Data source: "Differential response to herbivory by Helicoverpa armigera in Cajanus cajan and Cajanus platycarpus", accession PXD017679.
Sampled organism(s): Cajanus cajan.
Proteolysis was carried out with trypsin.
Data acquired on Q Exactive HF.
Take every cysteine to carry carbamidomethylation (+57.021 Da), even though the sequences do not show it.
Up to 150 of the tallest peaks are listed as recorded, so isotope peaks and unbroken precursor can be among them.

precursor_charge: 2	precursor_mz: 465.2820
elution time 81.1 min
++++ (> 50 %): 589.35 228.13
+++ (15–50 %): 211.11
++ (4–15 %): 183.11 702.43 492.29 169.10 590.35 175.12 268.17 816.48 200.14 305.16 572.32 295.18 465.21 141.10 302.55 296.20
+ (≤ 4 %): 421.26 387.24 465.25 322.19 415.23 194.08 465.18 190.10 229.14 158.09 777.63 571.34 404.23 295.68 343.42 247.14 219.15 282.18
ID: LNIPAVFR
Confidence in the match: 0.99
Modifications: none; Elemental formula: C44H72N12O10; Protein match: acetylglutamate kinase (KK1_003465, A0A151SQU9); Location: 134-141; Taxon: Cajanus cajan; Order not fixed by the main ion series: none
Matched peaks:
- 175.12: y(1)
- 322.19: y(2)
- 421.26: y(3)
- 492.29: y(4)
- 589.35: y(5)
- 295.18: y(5)^2+
- 702.43: y(6)
- 816.48: y(7)
- 228.13: b(2)
- 158.09: y(1)-NH3
- 305.16: y(2)-NH3
- 404.23: y(3)-NH3
- 572.32: y(5)-NH3
- 211.11: b(2)-NH3
- 200.14: a(2)
- 141.10: internal PA-CO
- 169.10: internal PA
- 219.15: internal VF-CO
- 247.14: internal VF
- 268.17: internal PAV
- 282.18: internal IPA
- 415.23: internal PAVF
- 229.14: b(2) iso1
- 295.68: y(5)^2+ iso1
- 590.35: y(5) iso1